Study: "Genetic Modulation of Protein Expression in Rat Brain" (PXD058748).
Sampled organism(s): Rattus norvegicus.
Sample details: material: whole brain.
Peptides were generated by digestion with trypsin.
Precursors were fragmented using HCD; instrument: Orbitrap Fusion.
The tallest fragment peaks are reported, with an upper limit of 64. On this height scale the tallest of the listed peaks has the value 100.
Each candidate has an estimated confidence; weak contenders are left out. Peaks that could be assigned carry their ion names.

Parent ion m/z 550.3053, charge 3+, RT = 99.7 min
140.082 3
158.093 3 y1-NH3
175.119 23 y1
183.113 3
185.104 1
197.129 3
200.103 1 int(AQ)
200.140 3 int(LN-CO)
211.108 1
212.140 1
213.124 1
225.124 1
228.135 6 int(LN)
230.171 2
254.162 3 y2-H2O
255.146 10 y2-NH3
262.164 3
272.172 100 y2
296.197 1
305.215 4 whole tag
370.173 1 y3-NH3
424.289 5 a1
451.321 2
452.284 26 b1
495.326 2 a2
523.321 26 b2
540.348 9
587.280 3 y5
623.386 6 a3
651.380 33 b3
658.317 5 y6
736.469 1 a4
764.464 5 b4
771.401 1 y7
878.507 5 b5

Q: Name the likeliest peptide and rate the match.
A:
* (tmtpro)-FAQLNLAAEDPR: high, 99%

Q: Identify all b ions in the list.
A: b1, b2, b3, b4 and b5.